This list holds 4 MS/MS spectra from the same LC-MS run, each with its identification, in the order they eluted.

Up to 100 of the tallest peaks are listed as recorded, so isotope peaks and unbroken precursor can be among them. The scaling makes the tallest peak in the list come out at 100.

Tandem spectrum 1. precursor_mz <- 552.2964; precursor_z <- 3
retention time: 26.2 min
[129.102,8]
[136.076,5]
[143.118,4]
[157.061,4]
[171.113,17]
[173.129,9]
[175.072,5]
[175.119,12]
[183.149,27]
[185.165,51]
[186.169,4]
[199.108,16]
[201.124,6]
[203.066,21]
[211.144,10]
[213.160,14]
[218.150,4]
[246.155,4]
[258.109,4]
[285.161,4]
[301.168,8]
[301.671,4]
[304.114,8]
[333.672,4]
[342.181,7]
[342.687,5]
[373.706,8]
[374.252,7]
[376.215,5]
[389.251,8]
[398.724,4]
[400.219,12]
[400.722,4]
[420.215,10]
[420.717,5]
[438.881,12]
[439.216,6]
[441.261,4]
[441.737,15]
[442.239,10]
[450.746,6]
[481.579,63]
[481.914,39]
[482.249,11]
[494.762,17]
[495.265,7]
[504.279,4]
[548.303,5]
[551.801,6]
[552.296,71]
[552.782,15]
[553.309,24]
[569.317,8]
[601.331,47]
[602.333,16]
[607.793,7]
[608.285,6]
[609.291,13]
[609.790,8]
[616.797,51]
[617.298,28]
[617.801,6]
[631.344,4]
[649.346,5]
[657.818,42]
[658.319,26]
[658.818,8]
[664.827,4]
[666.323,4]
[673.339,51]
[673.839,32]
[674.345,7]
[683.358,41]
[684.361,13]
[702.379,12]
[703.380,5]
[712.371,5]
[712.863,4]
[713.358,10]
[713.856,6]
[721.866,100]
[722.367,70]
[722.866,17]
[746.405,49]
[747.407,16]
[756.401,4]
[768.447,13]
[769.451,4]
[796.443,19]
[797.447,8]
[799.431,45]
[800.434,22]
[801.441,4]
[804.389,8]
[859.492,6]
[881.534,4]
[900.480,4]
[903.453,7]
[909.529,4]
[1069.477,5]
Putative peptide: LVPLEDAEREEARK
Match probability: 99%
Chemical formula: C70H119N21O25 | Calculated monoisotopic mass: 1653.8686 Da | Cleavages seen: 5 of 13
Identified fragments: 374.252: y3 | 494.762: y8 2+ | 616.797: y10 2+ | 673.339: y11 2+ | 721.866: y12 2+ | 481.579: y12 3+ | 213.160: b2 | 129.102: y1-H2O | 607.793: y10-H2O 2+ | 608.285: y10-NH3 2+ | 664.827: y11-NH3 2+ | 712.863: y12-H2O 2+ | 713.358: y12-NH3 2+ | 185.165: a2 | 552.296: precursor 3+ | 186.169: a2 iso1 | 481.914: y12 3+ iso1 | 482.249: y12 3+ iso2 | 495.265: y8 2+ iso1 | 617.298: y10 2+ iso1 | 617.801: y10 2+ iso2 | 673.839: y11 2+ iso1 | 674.345: y11 2+ iso2 | 713.856: y12-NH3 2+ iso1 | 722.367: y12 2+ iso1 | 722.866: y12 2+ iso2
Apparently also in the isolation window: SDTPTPDLTR (2+), giving 175.119: y1 | 203.066: b2 | 304.114: b3 | 389.251: y3 | 504.279: y4 | 601.331: y5 | 702.379: y6 | 799.431: y7 | 900.480: y8

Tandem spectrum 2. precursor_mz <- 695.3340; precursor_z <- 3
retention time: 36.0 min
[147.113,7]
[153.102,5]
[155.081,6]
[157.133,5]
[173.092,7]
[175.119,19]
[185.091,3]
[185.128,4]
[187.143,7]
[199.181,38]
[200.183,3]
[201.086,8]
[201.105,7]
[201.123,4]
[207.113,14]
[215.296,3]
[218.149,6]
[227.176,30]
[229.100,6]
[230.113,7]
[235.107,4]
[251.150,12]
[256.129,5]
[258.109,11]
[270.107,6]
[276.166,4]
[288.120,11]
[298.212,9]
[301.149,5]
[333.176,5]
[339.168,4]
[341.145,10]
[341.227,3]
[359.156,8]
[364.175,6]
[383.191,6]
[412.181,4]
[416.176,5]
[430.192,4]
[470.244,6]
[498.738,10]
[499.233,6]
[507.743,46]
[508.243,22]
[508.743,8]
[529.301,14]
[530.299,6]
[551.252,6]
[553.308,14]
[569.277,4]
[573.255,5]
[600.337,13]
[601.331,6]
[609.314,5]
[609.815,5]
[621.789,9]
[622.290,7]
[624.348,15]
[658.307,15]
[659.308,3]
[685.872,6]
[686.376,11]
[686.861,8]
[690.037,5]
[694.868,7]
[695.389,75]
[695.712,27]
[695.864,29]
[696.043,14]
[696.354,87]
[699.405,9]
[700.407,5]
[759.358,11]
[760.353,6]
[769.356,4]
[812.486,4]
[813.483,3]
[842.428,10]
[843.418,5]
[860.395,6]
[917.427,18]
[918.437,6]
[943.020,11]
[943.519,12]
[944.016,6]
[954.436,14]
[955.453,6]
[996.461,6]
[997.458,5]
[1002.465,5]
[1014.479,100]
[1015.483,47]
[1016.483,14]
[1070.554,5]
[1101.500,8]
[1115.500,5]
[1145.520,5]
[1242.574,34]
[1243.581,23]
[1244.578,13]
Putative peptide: LLAESAAADPMPGTTGMGHTR
Match probability: 99%
Chemical formula: C86H142N26O30S2 | Calculated monoisotopic mass: 2082.9827 Da | Cleavages seen: 14 of 20
Identified fragments: 175.119: y1 | 276.166: y2 | 207.113: y3 2+ | 470.244: y4 | 301.149: y5 2+ | 658.307: y6 | 759.358: y7 | 860.395: y8 | 917.427: y9 | 1014.479: y10 | 507.743: y10 2+ | 1145.520: y11 | 573.255: y11 2+ | 1242.574: y12 | 621.789: y12 2+ | 227.176: b2 | 298.212: b3 | 842.428: b9 | 955.453: b20 2+ | 996.461: y10-H2O | 498.738: y10-H2O 2+ | 499.233: y10-NH3 2+ | 199.181: a2 | 155.081: internal PG | 157.133: internal LA-CO | 173.092: internal AE-CO | 185.128: internal LA | 201.086: internal AE | 201.105: internal PM-CO | 229.100: internal PM | 230.113: internal SAA | 256.129: internal PGT | 258.109: internal AAD | 270.107: internal AES-H2O | 288.120: internal AES | 359.156: internal AESA | 200.183: a2 iso1 | 508.243: y10 2+ iso1 | 508.743: y10 2+ iso2 | 622.290: y12 2+ iso1 | 659.308: y6 iso1 | 918.437: y9 iso1 | 997.458: y10-H2O iso1 | 1015.483: y10 iso1 | 1016.483: y10 iso2 | 1243.581: y12 iso1 | 1244.578: y12 iso2

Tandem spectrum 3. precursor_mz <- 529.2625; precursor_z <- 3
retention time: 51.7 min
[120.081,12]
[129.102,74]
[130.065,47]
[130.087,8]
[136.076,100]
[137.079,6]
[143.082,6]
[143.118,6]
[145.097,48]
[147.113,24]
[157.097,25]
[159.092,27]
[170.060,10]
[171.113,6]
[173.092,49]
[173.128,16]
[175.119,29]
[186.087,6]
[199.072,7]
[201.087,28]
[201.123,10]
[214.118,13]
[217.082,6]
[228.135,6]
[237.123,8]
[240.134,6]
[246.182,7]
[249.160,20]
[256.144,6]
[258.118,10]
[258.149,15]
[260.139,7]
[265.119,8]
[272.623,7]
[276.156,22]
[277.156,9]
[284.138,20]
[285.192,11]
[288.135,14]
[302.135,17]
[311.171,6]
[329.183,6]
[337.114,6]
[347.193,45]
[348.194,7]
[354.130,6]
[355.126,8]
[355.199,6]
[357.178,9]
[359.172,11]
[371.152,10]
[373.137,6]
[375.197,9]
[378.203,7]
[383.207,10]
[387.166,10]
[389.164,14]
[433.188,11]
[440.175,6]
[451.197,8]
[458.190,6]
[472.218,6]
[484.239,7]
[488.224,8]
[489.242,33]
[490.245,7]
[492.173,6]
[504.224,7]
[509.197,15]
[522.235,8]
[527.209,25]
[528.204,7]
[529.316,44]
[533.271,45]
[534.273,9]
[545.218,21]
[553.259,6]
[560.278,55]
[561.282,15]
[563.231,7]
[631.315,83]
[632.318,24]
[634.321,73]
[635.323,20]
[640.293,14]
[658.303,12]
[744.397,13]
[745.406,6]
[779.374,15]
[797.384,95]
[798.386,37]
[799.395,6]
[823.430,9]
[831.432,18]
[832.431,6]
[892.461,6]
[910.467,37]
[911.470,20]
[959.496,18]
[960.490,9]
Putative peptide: TAESSSILYTWAEK
Match probability: 99%
Chemical formula: C71H108N16O25 | Calculated monoisotopic mass: 1584.7672 Da | Cleavages seen: 11 of 13
Identified fragments: 147.113: y1 | 276.156: y2 | 347.193: y3 | 533.271: y4 | 634.321: y5 | 797.384: y6 | 910.467: y7 | 173.092: b2 | 302.135: b3 | 389.164: b4 | 563.231: b6 | 129.102: y1-H2O | 130.087: y1-NH3 | 329.183: y3-H2O | 779.374: y6-H2O | 892.461: y7-H2O | 371.152: b4-H2O | 458.190: b5-H2O | 545.218: b6-H2O | 658.303: b7-H2O | 145.097: a2 | 173.128: internal SI-CO | 199.072: internal ES-H2O | 201.087: internal AE | 201.123: internal SI | 217.082: internal ES | 237.123: internal YT-CO | 249.160: internal LY-CO | 260.139: internal TW-CO | 265.119: internal YT | 277.156: internal LY | 288.135: internal TW | 359.172: internal TWA | 378.203: internal LYT | 387.166: internal WAE | 433.188: internal YTW-H2O | 451.197: internal YTW | 522.235: internal YTWA | 136.076: imm. Y | 159.092: imm. W | 137.079: imm. Y iso1 | 348.194: y3 iso1 | 534.273: y4 iso1 | 635.323: y5 iso1 | 798.386: y6 iso1 | 799.395: y6 iso2 | 911.470: y7 iso1
Apparently also in the isolation window: GVGVAELGASIAANAER (3+), giving 157.097: b2 | 175.119: y1 | 214.118: b3 | 375.197: y3 | 489.242: y4 | 560.278: y5 | 631.315: y6 | 744.397: y7 | 831.432: y8 | 959.496: y10

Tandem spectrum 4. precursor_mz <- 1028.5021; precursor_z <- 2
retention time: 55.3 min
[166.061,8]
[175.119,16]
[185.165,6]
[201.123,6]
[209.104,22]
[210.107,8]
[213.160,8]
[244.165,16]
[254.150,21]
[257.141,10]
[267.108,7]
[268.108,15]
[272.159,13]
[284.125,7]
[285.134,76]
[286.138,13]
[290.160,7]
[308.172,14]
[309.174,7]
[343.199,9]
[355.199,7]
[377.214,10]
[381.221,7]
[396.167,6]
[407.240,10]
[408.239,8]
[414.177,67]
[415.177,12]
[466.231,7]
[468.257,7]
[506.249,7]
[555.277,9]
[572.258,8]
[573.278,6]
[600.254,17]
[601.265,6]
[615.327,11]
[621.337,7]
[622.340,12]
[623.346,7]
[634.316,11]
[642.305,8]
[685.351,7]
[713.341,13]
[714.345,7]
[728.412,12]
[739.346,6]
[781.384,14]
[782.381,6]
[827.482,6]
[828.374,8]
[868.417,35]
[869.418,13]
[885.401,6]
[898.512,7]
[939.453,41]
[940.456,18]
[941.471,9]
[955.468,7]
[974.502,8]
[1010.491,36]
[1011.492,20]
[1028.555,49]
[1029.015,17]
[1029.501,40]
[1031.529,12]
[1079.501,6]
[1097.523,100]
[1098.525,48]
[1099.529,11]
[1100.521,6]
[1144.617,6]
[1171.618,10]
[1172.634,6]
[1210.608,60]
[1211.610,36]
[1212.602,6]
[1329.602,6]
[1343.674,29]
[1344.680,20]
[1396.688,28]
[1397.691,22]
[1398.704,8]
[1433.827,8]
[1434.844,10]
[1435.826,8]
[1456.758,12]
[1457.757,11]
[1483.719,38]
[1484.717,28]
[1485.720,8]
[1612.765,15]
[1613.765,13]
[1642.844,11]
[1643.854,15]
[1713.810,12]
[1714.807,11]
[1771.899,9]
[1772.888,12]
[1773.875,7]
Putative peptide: FHEWIGDSWAVLFSHPK
Match probability: 90%
Chemical formula: C100H134N24O24 | Calculated monoisotopic mass: 2055.0003 Da | Cleavages seen: 13 of 16
Identified fragments: 244.165: y2 | 381.221: y3 | 468.257: y4 | 615.327: y5 | 728.412: y6 | 827.482: y7 | 898.512: y8 | 1171.618: y10 | 1343.674: y12 | 1456.758: y13 | 1642.844: y14 | 1771.899: y15 | 285.134: b2 | 414.177: b3 | 600.254: b4 | 713.341: b5 | 885.401: b7 | 955.468: b16 2+ | 396.167: b3-H2O | 257.141: a2 | 572.258: a4 | 286.138: internal IGD | 415.177: b3 iso1 | 714.345: b5 iso1 | 1344.680: y12 iso1 | 1457.757: y13 iso1 | 1643.854: y14 iso1 | 1772.888: y15 iso1
Apparently also in the isolation window: ASLATESWLSAASFQETTR (2+), giving 175.119: y1 | 272.159: b3 | 343.199: b4 | 377.214: y3 | 634.316: y5 | 781.384: y6 | 868.417: y7 | 939.453: y8 | 1010.491: y9 | 1097.523: y10 | 1210.608: y11 | 1396.688: y12 | 1483.719: y13 | 1612.765: y14 | 1713.810: y15

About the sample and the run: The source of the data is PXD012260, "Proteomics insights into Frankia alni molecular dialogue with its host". The sample was prepared from Frankia alni ACN14a. Sample details: strain: ACN14a. The enzyme used for digestion was trypsin. Analysis was carried out on Q Exactive.